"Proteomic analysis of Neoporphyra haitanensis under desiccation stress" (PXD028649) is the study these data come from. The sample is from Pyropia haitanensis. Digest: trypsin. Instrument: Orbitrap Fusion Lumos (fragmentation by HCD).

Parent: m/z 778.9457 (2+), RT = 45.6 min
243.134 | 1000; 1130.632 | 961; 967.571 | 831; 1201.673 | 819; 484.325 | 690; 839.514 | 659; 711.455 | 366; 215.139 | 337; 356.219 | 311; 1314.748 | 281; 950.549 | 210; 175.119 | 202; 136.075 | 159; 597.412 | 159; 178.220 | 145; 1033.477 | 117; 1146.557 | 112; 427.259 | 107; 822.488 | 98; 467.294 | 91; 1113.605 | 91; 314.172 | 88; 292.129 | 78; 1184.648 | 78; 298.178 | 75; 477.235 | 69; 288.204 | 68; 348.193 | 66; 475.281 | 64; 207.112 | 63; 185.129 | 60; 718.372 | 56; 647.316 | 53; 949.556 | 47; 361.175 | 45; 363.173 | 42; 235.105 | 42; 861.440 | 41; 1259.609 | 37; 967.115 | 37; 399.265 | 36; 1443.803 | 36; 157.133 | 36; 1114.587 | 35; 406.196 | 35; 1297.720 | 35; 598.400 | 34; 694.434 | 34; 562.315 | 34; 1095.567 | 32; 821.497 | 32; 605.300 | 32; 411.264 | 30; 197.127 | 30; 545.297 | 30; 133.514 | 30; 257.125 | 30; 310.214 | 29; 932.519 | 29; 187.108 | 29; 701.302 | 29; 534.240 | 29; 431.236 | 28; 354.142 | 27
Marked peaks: 175.119 y1 +R, 288.204 y2 +I, 484.325 y4 +PV, 597.412 y5 +L, 711.455 y6 +N, 839.514 y7 +Q, 967.571 y8 +Q, 1130.632 y9 +Y, 1201.673 y10 +A, 1314.748 y11 +I, 1443.803 y12 +E, 243.134 b2 +LE, 356.219 b3 +I, 427.259 b4 +A, 718.372 b6 +YQ, 467.294 y4-NH3, 694.434 y6-NH3, 822.488 y7-NH3, 950.549 y8-NH3, 1113.605 y9-NH3, 1184.648 y10-NH3, 1297.720 y11-NH3, 215.139 a2, 157.133 int IA-CO, 185.129 int IA, 257.125 int QQ, 292.129 int YQ, 310.214 int LPV, 314.172 int EIA, 348.193 int IAY, 477.235 int EIAY, 136.075 imm(Y)
What it could be:
* LEIAYQQNLPVIR	confident, 99%
Mods: none
Molecular formula: C71H117N19O20
Precursor error: +3.0 ppm
Share of listed intensity explained: 85%
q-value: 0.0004
Protein match: Uncharacterized protein (I4F81_005496, A0ACC3BYI8)
Position in protein: 200-212
Observed mass: 1555.877 Da